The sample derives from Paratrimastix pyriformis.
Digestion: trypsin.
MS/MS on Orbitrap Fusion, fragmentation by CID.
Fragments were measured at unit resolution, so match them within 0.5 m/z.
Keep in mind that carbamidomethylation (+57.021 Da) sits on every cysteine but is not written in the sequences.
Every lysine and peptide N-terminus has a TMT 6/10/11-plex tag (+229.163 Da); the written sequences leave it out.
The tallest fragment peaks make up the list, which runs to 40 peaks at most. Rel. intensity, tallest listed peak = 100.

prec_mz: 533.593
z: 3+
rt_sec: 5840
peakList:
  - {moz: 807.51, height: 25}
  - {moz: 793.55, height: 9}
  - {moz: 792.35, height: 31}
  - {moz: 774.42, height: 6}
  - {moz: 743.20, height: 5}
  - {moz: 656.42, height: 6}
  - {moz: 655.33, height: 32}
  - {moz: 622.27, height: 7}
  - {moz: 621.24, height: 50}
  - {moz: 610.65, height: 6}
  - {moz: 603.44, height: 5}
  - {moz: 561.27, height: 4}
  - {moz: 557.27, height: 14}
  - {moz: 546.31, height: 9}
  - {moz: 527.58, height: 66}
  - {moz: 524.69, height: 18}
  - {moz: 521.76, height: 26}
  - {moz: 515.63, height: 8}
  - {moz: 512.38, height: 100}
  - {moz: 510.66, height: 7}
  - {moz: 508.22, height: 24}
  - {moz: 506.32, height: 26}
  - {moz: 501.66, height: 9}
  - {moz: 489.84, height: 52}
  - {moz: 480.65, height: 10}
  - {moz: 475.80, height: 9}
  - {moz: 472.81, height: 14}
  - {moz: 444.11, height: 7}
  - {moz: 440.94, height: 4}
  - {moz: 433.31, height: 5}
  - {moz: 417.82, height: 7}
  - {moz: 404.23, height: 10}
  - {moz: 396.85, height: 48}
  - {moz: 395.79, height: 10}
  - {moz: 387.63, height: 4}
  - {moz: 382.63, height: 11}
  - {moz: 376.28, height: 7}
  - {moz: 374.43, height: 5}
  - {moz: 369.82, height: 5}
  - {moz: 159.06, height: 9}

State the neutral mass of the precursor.
Applying (m/z − 1.00728) × 3 yields 1597.757 Da.

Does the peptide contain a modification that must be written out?
Reportable modification: yes; oxidation on M8.

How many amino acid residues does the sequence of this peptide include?
Residues: 10.

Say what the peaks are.
508.22,y4
621.24,y5 +L
807.51,y6 +W
404.23,y6^2
472.81,y7^2 +H
655.33,b3 +YFD
792.35,b4 +H
396.85,b4^2
489.84,b5^2 +W
546.31,b6^2 +L
774.42,b4-18
480.65,b5-18^2
512.38,a2
527.58,prec-18^3
159.06,W immonium
622.27,y5 13C
656.42,b3 13C

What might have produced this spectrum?
YFDHWLEM(ox)GR, confident, 99%

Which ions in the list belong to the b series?
b3, b4, b5 and b6.

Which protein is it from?
phosphoenolpyruvate carboxykinase (GTP) (PAPYR_1883, A0ABQ8UUK3), residues 562 to 571.

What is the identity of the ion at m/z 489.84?
The annotation at m/z 489.84 is b5^2, which stands for the first 5 residues (YFDHW), charge 2+.